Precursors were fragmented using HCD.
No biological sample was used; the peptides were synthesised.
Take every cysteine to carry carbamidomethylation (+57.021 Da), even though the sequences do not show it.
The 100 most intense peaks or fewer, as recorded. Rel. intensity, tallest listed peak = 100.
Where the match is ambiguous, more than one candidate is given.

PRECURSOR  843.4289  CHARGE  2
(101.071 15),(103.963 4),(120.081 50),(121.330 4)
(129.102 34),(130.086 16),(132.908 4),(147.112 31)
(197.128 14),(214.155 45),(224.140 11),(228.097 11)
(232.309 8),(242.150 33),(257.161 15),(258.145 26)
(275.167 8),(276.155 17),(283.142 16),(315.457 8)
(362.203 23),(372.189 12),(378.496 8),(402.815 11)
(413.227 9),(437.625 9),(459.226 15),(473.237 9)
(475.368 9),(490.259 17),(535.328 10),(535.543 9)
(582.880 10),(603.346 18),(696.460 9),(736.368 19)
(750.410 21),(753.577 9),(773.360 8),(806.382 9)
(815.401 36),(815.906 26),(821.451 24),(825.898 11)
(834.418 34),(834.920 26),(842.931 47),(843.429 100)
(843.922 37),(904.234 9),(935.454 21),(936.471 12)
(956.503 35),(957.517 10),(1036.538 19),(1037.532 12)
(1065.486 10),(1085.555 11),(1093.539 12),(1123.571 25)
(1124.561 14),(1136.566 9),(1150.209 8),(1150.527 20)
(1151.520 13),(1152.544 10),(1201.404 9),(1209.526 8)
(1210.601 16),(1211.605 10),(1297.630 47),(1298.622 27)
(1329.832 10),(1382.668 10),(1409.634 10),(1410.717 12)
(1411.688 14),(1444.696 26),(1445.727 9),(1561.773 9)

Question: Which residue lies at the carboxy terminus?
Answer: K, that is, lysine.

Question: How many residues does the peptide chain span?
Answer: 15 residues in total.

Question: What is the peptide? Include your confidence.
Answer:
1) QLFSSSSQAFLQSQK [firm]

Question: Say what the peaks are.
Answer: 843.429 parent++, 120.081 imm. F, 1297.630 y12+, 214.155 a2+, 834.418 parent-H2O++, 129.102 y1-H2O+, 242.150 b2+, 147.112 y1+, 1298.622 y12+ isotope, 834.920 parent-H2O++ isotope, 258.145 y2-NH3+, 1444.696 y13+, 1123.571 y10+, 821.451 y7+, 362.203 y3+, 750.410 y6+, 1036.538 y9+, 603.346 y5+, 490.259 y4+, 1210.601 y11+, 130.086 y1-NH3+, 257.161 y2-H2O+, 101.071 a1+, 459.226 b4-NH3+, 1411.688 b13+, 372.189 b3-NH3+, 224.140 b2-H2O+, 1065.486 b10-H2O+, 1211.605 y11+ isotope, 473.237 y4-NH3+, 275.167 y2+

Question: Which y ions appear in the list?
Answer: y1, y2, y3, y4, y5, y6, y7, y9, y10, y11, y12 and y13.